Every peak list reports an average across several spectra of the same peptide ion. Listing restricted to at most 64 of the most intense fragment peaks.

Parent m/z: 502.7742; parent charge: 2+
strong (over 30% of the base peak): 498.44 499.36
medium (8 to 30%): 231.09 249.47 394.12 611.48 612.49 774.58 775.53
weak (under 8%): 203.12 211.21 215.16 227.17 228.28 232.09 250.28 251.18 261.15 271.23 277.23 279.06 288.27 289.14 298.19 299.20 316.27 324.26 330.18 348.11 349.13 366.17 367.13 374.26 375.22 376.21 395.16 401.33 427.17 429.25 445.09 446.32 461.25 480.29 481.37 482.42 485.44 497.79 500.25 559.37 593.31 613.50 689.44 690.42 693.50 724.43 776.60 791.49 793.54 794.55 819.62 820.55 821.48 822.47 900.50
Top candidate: DDYLPLIR, probability 0.99
Modified residues: none
Chemical formula: C46H73N11O14
Monoisotopic mass: 1003.5338 Da
Explained intensity: 71%
Cleavages seen: 5 of 7
Protein: Type I restriction enzyme EcoKI specificity subunit (hsdS, P05719)
Residues: 38-45
Residues whose order the peaks leave open: I7-R8
Fragment matches: a2 at 203.12; b2 at 231.09; y2-NH3 at 271.23; y2 at 288.27; a3 at 366.17; b3 at 394.12; b3 M+1 at 395.16; y3 at 401.33; y4-NH3 at 481.37; y4-NH3 M+1 at 482.42; y4 at 498.44; y4 M+1 at 499.36; y5 at 611.48; y5 M+1 at 612.49; y6 at 774.58; y6 M+1 at 775.53

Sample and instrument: Sample species: Escherichia coli. Precursors were fragmented using HCD. Fragment m/z values are accurate only to about 0.5.